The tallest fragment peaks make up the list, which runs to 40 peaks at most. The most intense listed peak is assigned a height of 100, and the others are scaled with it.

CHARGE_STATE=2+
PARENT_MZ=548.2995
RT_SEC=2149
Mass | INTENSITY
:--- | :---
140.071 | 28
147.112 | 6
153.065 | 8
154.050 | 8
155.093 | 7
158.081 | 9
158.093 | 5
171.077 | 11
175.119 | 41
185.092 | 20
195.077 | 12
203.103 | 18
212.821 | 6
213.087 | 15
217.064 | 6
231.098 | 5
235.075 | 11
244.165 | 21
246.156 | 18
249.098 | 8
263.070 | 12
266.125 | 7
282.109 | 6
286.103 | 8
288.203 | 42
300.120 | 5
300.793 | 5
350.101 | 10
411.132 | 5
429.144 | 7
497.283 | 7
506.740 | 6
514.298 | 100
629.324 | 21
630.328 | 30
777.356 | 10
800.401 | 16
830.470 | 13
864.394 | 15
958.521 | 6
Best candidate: HQLVVGSQ(deam)AR
Probability: 0.75
Precursor neutral mass: 1094.584 Da
Fragment ions:
y1: 175.119
y2: 246.156
y8: 830.470
b2: 266.125
y1-NH3: 158.093
b2-NH3: 249.098

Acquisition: Sample organism: Rattus norvegicus. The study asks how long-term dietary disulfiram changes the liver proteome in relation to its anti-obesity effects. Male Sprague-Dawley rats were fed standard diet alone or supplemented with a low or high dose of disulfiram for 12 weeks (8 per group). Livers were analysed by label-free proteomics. The sample: strain: Sprague-Dawley; material: liver; treatment: none (standard diet alone); dose: 0 mg/kg body weight; medium: standard diet; time: 12 weeks. The protein sample was treated with trypsin for digestion. Fragmentation by HCD; spectra measured on Q Exactive.